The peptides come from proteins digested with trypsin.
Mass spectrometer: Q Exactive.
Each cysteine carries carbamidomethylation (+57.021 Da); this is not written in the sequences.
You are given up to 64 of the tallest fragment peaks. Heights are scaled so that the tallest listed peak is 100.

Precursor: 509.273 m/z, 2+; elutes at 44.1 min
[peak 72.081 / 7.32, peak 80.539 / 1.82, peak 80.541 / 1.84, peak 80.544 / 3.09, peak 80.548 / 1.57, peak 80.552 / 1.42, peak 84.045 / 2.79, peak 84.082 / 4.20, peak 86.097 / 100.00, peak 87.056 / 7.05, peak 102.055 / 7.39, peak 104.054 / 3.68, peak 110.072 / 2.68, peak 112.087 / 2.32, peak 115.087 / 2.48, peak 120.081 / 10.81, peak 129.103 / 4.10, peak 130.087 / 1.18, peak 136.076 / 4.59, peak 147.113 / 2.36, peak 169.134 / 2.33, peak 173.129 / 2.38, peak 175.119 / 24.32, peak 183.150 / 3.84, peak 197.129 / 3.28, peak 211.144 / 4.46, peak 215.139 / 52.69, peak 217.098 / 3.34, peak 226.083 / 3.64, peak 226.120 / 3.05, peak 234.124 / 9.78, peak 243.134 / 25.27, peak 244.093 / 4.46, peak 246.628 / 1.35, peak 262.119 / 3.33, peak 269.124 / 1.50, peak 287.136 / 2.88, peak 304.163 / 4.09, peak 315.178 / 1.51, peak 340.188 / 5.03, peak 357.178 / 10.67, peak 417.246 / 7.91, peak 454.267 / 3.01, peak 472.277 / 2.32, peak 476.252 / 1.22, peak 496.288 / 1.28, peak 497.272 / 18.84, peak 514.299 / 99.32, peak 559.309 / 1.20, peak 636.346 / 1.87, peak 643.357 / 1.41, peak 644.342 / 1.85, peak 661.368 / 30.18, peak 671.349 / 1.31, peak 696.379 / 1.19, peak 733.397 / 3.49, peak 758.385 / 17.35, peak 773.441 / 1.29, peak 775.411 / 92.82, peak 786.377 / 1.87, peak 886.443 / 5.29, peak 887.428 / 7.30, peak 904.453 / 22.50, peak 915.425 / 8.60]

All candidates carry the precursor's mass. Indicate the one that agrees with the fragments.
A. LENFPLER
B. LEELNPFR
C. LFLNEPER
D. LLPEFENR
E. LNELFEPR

Selected: A, LENFPLER.

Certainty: high, 99%
Matched peaks: {"175.119": "y1", "304.163": "y2", "417.246": "y3", "514.299": "y4", "661.368": "y5", "775.411": "y6", "904.453": "y7", "243.134": "b2", "357.178": "b3", "287.136": "y2-NH3", "496.288": "y4-H2O", "497.272": "y4-NH3", "643.357": "y5-H2O", "644.342": "y5-NH3", "758.385": "y6-NH3", "886.443": "y7-H2O", "887.428": "y7-NH3", "696.379": "b6-H2O", "215.139": "a2", "183.150": "int(PL-CO)", "211.144": "int(PL)", "226.083": "int(EN-H2O)", "234.124": "int(NF-CO)", "244.093": "int(EN)", "262.119": "int(NF)", "340.188": "int(PLE)", "84.045": "Imm-E-H2O", "86.097": "Imm-L/I", "87.056": "Imm-N", "102.055": "Imm-E", "112.087": "Imm-R-NH3", "120.081": "Imm-F"}